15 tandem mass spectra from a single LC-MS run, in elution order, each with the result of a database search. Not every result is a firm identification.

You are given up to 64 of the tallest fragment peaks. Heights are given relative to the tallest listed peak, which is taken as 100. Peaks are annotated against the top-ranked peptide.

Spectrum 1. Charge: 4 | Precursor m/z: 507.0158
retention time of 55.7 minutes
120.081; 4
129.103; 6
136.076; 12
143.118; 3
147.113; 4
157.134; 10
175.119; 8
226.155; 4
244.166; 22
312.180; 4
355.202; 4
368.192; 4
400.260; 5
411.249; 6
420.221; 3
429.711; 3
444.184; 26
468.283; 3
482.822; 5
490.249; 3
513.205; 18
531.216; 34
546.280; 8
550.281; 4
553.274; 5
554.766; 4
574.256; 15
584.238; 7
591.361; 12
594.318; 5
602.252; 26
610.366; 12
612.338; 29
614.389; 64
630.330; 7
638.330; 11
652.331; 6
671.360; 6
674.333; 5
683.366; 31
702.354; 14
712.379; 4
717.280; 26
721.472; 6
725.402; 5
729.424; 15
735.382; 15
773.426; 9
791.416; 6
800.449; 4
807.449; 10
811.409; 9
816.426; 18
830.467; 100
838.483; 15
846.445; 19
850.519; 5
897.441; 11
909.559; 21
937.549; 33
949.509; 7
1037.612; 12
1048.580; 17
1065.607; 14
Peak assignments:
147.113  y(1) +K
244.166  y(2) +P
482.822  y(9)(2+)
444.184  b(4)
531.216  b(5) +S
602.252  b(6) +A
717.280  b(7) +D
129.103  y(1)-H2O
226.155  y(2)-H2O
513.205  b(5)-H2O
584.238  b(6)-H2O
574.256  a(6)
Proposed peptide: RDGDSADQSEGRPVVLVPK, probability 90%

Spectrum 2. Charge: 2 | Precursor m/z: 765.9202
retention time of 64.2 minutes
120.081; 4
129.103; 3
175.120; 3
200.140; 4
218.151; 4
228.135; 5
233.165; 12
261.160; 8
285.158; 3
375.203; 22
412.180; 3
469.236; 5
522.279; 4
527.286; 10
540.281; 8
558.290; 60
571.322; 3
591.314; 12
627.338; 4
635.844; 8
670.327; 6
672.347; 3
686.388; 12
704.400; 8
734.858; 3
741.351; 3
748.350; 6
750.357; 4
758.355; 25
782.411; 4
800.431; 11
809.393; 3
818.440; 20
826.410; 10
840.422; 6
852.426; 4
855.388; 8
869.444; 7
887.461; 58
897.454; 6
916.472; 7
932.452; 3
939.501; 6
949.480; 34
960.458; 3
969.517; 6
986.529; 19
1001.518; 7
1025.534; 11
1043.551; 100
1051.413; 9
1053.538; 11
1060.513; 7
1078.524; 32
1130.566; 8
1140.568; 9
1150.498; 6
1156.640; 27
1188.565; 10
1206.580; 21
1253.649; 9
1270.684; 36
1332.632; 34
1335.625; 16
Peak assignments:
218.151  y(2) +AK
558.290  y(6)
686.388  y(7) +K
800.431  y(8) +N
887.461  y(9) +S
986.529  y(10) +V
1043.551  y(11) +G
522.279  y(11)(2+)
1156.640  y(12) +L
1270.684  y(13) +N
635.844  y(13)(2+)
261.160  b(2) +FI
375.203  b(3) +N
129.103  y(1)-H2O
200.140  y(2)-H2O
540.281  y(6)-H2O
782.411  y(8)-H2O
869.444  y(9)-H2O
1025.534  y(11)-H2O
1253.649  y(13)-NH3
527.286  b(10)-NH3(2+)
233.165  a(2)
228.135  internal IN
285.158  internal NLG
120.081  imm F
Proposed peptide: FINLGVSNKPGADAK, probability 99%

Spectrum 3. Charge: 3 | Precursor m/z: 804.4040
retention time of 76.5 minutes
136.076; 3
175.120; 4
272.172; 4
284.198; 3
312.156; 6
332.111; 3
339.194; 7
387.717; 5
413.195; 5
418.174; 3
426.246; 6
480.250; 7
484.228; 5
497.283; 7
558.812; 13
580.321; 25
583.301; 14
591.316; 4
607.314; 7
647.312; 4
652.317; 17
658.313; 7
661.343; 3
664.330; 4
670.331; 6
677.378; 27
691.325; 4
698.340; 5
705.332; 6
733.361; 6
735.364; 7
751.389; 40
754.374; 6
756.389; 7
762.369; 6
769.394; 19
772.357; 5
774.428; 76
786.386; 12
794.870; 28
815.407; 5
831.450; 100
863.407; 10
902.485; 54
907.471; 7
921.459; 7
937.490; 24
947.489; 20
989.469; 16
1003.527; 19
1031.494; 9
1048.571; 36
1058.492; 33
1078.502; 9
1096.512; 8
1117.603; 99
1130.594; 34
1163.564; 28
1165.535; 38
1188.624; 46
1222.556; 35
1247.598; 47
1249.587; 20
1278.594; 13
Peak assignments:
175.120  y(1) +R
426.246  y(4) +PPG
580.321  y(6) +PG
677.378  y(7) +P
339.194  y(7)(2+)
774.428  y(8) +P
387.717  y(8)(2+)
831.450  y(9) +G
902.485  y(10) +A
1003.527  y(11) +T
1163.564  y(12) +C[+57.0215]
1278.594  y(13) +D
413.195  b(3) +FHQ
484.228  b(4) +A
583.301  b(5) +V
670.331  b(6) +S
769.394  b(7) +V
937.490  b(9) +PA
652.317  b(6)-H2O
751.389  b(7)-H2O
312.156  internal PVD
Proposed peptide: FHQAVSVPAPVDC[+57.0215]TAGPPPGPPGR, probability 99%

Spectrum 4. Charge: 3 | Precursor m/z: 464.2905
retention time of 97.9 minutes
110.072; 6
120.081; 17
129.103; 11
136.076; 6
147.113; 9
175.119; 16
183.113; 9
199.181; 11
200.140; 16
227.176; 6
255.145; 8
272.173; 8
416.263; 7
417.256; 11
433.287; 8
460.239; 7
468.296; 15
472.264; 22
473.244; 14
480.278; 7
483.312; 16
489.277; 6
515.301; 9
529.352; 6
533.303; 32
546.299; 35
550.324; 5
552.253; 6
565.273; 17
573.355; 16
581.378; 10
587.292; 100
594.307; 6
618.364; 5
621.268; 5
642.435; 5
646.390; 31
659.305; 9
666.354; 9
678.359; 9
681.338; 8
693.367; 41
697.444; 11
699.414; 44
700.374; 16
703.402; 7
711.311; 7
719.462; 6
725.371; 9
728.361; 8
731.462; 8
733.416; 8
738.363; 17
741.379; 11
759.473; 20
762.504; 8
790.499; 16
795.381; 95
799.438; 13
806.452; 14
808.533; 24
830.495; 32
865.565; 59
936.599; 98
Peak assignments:
175.119  y(1) +R
272.173  y(2) +P
468.296  y(4) +PV
581.378  y(5) +I
255.145  y(2)-NH3
Proposed peptide: VVVQERVIPVPR, probability 80%

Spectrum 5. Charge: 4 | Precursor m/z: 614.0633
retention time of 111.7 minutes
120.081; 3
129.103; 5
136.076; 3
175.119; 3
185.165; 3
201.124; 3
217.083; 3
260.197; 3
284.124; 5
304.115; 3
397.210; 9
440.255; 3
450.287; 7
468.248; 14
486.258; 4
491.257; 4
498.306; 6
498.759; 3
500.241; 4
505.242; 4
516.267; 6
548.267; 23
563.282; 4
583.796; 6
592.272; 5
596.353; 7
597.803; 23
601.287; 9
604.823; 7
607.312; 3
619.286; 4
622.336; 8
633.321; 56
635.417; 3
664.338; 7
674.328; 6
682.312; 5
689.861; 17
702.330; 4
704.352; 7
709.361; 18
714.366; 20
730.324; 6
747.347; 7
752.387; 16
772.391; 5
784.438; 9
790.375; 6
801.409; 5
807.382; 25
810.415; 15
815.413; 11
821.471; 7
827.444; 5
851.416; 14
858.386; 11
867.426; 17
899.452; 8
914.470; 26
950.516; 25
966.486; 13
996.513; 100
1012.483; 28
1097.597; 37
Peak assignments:
505.242  y(4)
619.286  y(5) +N
747.347  y(6) +Q
498.306  b(4)
548.267  b(9)(2+)
597.803  b(10)(2+) +V
633.321  b(11)(2+) +A
689.861  b(12)(2+) +L
129.103  y(1)-H2O
730.324  y(6)-NH3
966.486  b(17)-NH3(2+)
Proposed peptide: IRIDPM[+15.9949]THDVALVTQQNWDGK, probability 90%

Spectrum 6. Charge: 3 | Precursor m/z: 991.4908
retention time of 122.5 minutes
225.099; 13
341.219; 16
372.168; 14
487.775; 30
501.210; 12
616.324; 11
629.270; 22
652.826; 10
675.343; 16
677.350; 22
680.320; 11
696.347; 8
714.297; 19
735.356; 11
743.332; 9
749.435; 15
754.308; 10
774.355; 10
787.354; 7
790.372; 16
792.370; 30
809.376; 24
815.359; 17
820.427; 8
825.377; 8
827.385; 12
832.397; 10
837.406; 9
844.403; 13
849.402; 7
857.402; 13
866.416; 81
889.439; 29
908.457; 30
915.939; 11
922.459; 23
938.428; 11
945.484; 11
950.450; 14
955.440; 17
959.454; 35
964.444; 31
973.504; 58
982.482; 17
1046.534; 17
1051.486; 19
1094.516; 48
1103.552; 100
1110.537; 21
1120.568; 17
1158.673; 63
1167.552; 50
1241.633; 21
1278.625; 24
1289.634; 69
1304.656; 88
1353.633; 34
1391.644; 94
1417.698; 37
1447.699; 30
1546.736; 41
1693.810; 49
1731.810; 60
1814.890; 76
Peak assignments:
341.219  y(3) +PPK
837.406  y(7)
1094.516  y(10) +GEA
1304.656  y(12) +PL
652.826  y(12)(2+)
696.347  y(13)(2+) +S
1731.810  y(16) +PQD
866.416  y(16)(2+)
809.376  b(9)
908.457  b(10) +V
1241.633  b(13) +YGL
857.402  y(16)-H2O(2+)
735.356  b(8)-NH3
792.370  b(9)-NH3
1110.537  b(12)-H2O
Proposed peptide: VGPNAQANGVYGLPQDSPLGEATHEEPPK, probability 90%

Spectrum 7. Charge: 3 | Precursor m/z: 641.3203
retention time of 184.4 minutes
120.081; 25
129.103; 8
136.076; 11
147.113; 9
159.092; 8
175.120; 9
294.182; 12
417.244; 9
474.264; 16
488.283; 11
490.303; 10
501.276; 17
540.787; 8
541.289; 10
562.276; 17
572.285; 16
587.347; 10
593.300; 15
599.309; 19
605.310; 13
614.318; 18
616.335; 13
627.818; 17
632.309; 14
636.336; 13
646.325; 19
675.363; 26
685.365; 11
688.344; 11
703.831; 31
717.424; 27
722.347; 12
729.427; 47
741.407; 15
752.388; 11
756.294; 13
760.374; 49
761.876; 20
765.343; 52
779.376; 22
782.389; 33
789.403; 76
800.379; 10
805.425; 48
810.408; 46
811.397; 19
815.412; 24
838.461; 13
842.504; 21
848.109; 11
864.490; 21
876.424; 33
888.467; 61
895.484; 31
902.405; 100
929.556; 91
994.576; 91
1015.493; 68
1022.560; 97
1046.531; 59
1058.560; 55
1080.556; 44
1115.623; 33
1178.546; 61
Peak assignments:
147.113  y(1) +K
605.310  y(5)
765.343  y(6) +C[+57.0215]
902.405  y(7) +H
1015.493  y(8) +L
1178.546  y(9) +Y
646.325  y(10)(2+) +L
703.831  y(11)(2+) +D
760.374  y(12)(2+) +L
129.103  y(1)-H2O
120.081  imm F
136.076  imm Y
Proposed peptide: FGPTLDLYLHC[+57.0215]TDELK, probability 99%

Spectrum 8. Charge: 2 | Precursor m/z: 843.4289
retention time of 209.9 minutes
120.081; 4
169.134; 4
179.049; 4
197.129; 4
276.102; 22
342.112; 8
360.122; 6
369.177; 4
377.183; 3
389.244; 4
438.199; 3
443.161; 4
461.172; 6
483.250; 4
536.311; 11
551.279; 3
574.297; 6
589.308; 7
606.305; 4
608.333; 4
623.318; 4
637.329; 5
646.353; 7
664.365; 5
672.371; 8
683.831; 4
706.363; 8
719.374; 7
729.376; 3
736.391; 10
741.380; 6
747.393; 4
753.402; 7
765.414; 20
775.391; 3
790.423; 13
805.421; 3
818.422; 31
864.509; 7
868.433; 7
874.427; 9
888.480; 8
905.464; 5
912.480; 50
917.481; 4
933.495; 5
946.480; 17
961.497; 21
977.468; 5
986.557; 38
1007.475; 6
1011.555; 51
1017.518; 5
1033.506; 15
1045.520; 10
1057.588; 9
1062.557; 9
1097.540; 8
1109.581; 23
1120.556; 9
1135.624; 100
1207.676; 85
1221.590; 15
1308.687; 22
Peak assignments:
389.244  y(3) +LEK
536.311  y(4) +F
664.365  y(5) +Q
765.414  y(6) +T
912.480  y(7) +F
1011.555  y(8) +V
1207.676  y(10) +PV
646.353  y(5)-H2O
747.393  y(6)-H2O
719.374  y(12)-H2O(2+)
360.122  b(3)-H2O
461.172  b(4)-H2O
377.183  internal FTQ
672.371  internal PVVFTQ
120.081  imm F
Proposed peptide: ETM[+15.9949]TPVVFTQFLEK, probability 99%
Probable co-eluting peptide: QLLHNFPPDQLTSSGAPFWSGPK (3+, m/z 842.10): y(5) 574.297, b(6) 753.402, y(7) 818.422, y(9) 946.480, y(12) 1221.590

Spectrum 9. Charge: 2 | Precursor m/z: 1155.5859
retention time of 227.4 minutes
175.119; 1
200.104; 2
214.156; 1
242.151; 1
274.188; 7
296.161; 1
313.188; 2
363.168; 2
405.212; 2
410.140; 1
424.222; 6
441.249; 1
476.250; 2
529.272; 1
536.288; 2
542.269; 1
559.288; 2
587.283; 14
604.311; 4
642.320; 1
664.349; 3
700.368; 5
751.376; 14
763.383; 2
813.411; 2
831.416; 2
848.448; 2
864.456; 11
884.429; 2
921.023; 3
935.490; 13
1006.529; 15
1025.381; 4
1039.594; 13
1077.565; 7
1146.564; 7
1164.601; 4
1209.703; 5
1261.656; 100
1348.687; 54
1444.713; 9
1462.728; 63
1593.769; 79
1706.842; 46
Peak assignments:
175.119  y(1) +R
274.188  y(2) +V
536.288  y(4) +FD
664.349  y(5) +Q
751.376  y(6) +S
864.456  y(7) +L
935.490  y(8) +A
1006.529  y(9) +A
1077.565  y(10) +A
1164.601  y(11) +S
1261.656  y(12) +P
1348.687  y(13) +S
1462.728  y(14) +N
1593.769  y(15) +M
1706.842  y(16) +L
242.151  b(2) +QI
313.188  b(3) +A
441.249  b(4) +Q
604.311  b(5) +Y
848.448  b(7) +LM
1146.564  b(10) +NSP
1444.713  y(14)-H2O
296.161  b(3)-NH3
424.222  b(4)-NH3
587.283  b(5)-NH3
700.368  b(6)-NH3
831.416  b(7)-NH3
214.156  a(2)
200.104  internal AQ
363.168  internal AQY
405.212  internal QYL
476.250  internal IAQY
Proposed peptide: QIAQYLMNSPSAAALSQFDVR, probability 99%

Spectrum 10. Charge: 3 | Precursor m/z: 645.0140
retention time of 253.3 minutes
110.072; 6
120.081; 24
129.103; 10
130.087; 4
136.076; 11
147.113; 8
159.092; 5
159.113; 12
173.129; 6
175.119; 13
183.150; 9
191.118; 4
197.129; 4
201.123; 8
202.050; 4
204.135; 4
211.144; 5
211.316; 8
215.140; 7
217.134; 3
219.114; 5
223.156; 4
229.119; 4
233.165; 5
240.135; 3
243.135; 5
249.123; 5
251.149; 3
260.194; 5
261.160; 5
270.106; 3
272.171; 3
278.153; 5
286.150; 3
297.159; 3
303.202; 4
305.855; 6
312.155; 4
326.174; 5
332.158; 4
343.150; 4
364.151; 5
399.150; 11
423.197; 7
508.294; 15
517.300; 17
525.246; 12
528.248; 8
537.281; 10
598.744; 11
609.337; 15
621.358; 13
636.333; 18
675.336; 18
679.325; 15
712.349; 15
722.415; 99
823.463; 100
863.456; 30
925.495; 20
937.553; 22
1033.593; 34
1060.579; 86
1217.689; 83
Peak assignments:
147.113  y(1) +K
260.194  y(2) +L
621.358  y(5) +FDV
722.415  y(6) +T
823.463  y(7) +T
1033.593  y(9) +PL
517.300  y(9)(2+)
1217.689  y(11) +PS
609.337  y(11)(2+)
129.103  y(1)-H2O
130.087  y(1)-NH3
508.294  y(9)-H2O(2+)
159.113  a(2)
183.150  internal IP-CO
197.129  internal TI-H2O
201.123  internal VE-CO
211.144  internal IP
215.140  internal TI
229.119  internal VE
249.123  internal TF
364.151  internal TFD
675.336  internal PLTTFD
120.081  imm F
Proposed peptide: SVEGETIPSPLTTFDVLK, probability 90%

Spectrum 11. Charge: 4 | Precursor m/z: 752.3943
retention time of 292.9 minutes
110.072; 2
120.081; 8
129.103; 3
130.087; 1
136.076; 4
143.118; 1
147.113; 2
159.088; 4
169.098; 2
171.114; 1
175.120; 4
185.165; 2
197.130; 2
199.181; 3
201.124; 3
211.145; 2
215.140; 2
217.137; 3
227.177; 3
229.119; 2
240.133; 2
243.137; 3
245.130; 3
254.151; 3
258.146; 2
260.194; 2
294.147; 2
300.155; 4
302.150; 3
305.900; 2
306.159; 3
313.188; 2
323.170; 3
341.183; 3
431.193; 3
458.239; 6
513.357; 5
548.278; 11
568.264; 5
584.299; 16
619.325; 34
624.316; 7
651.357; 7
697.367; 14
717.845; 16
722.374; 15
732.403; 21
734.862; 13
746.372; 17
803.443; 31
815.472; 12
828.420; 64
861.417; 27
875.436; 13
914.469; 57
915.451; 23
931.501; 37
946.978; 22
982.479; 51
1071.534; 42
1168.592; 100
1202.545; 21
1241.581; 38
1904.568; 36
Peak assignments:
175.120  y(1) +R
306.159  y(2) +M
548.278  y(4) +LE
619.325  y(5) +A
732.403  y(6) +L
803.443  y(7) +A
931.501  y(8) +Q
1241.581  b(10)
875.436  b(15)(2+)
914.469  y(8)-NH3
240.133  internal PAA
313.188  internal AIQ
341.183  internal PKD
110.072  imm H
120.081  imm F
Proposed peptide: INFHLEEETQPKDPAAAAIQALALEMR, probability 90%

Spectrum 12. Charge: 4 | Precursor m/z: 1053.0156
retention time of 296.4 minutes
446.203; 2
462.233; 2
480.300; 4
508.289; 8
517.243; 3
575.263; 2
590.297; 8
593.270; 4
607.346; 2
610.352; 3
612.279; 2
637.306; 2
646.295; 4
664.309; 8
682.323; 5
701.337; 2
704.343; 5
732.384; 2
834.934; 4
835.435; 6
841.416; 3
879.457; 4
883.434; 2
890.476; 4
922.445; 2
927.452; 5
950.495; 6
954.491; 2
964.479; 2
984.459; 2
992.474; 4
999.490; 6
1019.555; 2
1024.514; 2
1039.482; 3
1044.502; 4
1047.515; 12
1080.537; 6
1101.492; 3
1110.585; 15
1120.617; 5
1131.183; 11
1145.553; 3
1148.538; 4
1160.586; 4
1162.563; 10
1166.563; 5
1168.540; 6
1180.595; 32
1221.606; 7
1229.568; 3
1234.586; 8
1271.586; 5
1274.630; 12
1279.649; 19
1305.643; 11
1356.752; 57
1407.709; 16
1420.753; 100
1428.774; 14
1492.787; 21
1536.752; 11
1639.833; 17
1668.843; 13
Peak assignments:
607.346  y(5)
1120.617  y(10)
1668.843  y(15)
834.934  y(15)(2+)
1160.586  y(20)(2+)
841.416  y(22)(3+) +SD
1234.586  y(35)(3+)
508.289  b(5)
992.474  b(11)
1168.540  b(34)(3+)
1148.538  b(13)-H2O
964.479  a(11)
835.435  y(15)(2+) 13C
Proposed peptide: GSLLHPSAGGDSSFSSLSSDVTHWQPNAEHTAEIVALFEK, probability 60%
Probable co-eluting peptide: TGSAFFAPAAAGVLM[+15.9949]AEAYLK (2+, m/z 1051.54): b(7) 682.323, y(8) 954.491, y(10) 1110.585, y(14) 1420.753

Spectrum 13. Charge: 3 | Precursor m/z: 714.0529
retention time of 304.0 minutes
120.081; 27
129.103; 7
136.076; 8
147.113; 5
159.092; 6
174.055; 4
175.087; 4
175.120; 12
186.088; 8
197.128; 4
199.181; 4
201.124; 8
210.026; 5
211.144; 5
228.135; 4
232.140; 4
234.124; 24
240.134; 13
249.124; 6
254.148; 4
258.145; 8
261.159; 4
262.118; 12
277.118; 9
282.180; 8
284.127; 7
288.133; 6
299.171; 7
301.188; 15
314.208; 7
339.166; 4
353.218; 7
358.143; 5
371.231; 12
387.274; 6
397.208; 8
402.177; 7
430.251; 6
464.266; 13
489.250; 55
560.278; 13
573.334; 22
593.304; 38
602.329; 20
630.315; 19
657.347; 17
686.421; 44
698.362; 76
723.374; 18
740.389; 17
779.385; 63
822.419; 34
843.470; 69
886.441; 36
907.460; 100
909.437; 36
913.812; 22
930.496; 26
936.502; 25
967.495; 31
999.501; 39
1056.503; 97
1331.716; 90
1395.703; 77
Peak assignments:
147.113  y(1) +K
489.250  y(4) +PNM
602.329  y(5) +L
886.441  y(7) +M[+15.9949]H
999.501  y(8) +L
1395.703  y(12)
698.362  y(12)(2+)
262.118  b(2) +NF
129.103  y(1)-H2O
1331.716  y(12)-CH4SO
402.177  b(4)-H2O
234.124  a(2)
240.134  internal GTV-H2O
258.145  internal GTV
284.127  internal PDA
314.208  internal TVL
371.231  internal GTVL
397.208  internal IPDA
120.081  imm F
Proposed peptide: NFGTVLIPDALLM[+15.9949]HLPNMK, probability 90%

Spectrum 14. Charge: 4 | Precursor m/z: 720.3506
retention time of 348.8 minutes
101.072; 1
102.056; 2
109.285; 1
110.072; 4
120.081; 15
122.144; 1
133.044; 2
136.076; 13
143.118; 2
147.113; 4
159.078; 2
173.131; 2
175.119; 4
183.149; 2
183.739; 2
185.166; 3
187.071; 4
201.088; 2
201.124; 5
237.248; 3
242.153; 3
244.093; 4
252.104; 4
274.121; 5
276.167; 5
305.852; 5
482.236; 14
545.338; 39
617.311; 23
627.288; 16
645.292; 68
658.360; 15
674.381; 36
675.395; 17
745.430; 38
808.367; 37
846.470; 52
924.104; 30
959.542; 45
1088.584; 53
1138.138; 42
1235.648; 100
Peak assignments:
175.119  y(1) +R
276.167  y(2) +T
545.338  y(5) +GLV
674.381  y(6) +E
745.430  y(7) +A
846.470  y(8) +T
959.542  y(9) +L
1088.584  y(10) +E
1235.648  y(11) +F
482.236  b(5)
645.292  b(6) +Y
808.367  b(7) +Y
627.288  b(6)-H2O
159.078  internal TG
187.071  internal GE
201.088  internal AE
201.124  internal SL
274.121  internal C[+57.0215]L
102.056  imm E
110.072  imm H
120.081  imm F
133.044  imm C(cam)
136.076  imm Y
Proposed peptide: HSGSLYYAGETGFC[+57.0215]LFELTAEGLVTR, probability 90%

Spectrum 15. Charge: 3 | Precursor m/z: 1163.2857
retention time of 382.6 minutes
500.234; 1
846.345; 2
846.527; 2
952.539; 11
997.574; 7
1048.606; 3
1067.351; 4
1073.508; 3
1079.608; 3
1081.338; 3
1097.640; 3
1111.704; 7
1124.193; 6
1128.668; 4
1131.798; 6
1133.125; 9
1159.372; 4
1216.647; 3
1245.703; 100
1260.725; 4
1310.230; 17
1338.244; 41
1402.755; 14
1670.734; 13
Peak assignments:
1128.668  y(10)
997.574  y(18)(2+)
1097.640  y(20)(2+) +VT
1133.125  y(21)(2+) +A
1245.703  y(24)(2+) +PGA
1338.244  y(27)(2+) +GGA
500.234  b(5)
Proposed peptide: AALEDGQQGGAPGAAVTPLLGVRDDVLEALTVLDR, probability 60%

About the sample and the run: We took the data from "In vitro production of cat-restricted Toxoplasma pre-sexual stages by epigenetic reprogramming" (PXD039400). The study covers Homo sapiens and Toxoplasma gondii RH. Recorded for this sample: strain: RH AP2XII-1 mAID / AP2XI-2 mAID; material: infected human foreskin fibroblast cells; genotype: AP2XII-1 and AP2XI-2 conditional double knockdown (auxin-inducible degron); treatment: indole-3-acetic acid (AP2 depletion); time: 48 h; medium: DMEM with 10% fetal bovine serum. The proteins were cleaved with trypsin. Note that the instrument was Q Exactive HF.